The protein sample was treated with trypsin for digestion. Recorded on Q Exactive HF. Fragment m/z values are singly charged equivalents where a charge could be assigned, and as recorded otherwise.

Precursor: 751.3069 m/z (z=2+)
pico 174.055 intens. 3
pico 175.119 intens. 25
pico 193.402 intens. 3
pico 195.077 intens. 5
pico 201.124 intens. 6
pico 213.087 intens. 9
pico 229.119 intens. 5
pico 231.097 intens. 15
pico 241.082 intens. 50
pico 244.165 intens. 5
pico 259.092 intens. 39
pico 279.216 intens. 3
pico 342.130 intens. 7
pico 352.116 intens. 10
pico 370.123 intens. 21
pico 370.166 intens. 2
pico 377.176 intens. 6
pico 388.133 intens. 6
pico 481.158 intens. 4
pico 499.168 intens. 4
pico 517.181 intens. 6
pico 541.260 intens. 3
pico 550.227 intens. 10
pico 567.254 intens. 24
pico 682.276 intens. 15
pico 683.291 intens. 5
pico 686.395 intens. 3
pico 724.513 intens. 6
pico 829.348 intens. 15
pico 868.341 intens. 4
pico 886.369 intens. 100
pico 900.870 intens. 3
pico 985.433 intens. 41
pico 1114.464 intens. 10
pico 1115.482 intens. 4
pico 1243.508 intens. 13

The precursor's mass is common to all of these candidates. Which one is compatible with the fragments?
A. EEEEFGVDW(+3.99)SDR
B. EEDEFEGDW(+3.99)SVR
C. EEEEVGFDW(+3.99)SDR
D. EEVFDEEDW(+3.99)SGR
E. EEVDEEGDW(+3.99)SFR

Which one? C, EEEEVGFDW(+3.99)SDR.

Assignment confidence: 90%
Marked peaks: 175.119 -> y1, 201.124 -> int. EV-CO, 229.119 -> int. EV, 231.097 -> a2, 241.082 -> b2-H2O, 259.092 -> b2, 370.123 -> b3-H2O, 377.176 -> y3, 388.133 -> b3, 499.168 -> b4-H2O, 517.181 -> b4, 550.227 -> y4-NH3, 567.254 -> y4, 682.276 -> y5, 829.348 -> y6, 886.369 -> y7, 985.433 -> y8, 1114.464 -> y9, 1243.508 -> y10